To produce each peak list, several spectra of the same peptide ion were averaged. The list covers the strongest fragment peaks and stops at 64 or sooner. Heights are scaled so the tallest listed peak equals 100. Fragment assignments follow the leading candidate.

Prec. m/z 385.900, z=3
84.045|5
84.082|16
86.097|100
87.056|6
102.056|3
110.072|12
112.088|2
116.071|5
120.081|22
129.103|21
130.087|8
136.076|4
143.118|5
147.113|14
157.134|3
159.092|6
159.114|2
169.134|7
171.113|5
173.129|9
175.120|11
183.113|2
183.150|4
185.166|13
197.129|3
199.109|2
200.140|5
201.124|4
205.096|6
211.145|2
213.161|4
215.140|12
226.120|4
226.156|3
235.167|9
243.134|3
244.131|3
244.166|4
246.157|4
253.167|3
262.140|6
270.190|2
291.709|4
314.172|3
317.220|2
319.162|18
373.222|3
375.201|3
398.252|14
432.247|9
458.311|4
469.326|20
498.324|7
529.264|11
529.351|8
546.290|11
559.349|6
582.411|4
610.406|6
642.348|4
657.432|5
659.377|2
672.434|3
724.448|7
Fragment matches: 147.113 is y1 +K; 262.140 is y2 +D; 319.162 is y3 +G; 432.247 is y4 +L; 546.290 is y5 +N; 659.377 is y6 +L; 398.252 is b4; 610.406 is b6 +VL; 724.448 is b7 +N; 129.103 is y1-H2O; 130.087 is y1-NH3; 244.131 is y2-H2O; 529.264 is y5-NH3; 642.348 is y6-NH3; 253.167 is b2-NH3; 582.411 is a6; 143.118 is internal-LG-CO; 171.113 is internal-LG; 185.166 is internal-VL-CO; 213.161 is internal-VL; 84.082 is K-NH3 immonium; 86.097 is L/I immonium; 87.056 is N immonium; 112.088 is R-NH3 immonium
Matches: {"LRAGVLNLGDK": "99%"}
PTMs: none
Formula: C50H90N16O15
Theoretical neutral mass: 1154.6772 Da
Matched intensity: 56%
Bond coverage: 7 of 10
Source protein: Colicin I receptor (cirA, P17315)
Residues: 629-639

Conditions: Biological source: Escherichia coli. Fragmentation was done with HCD.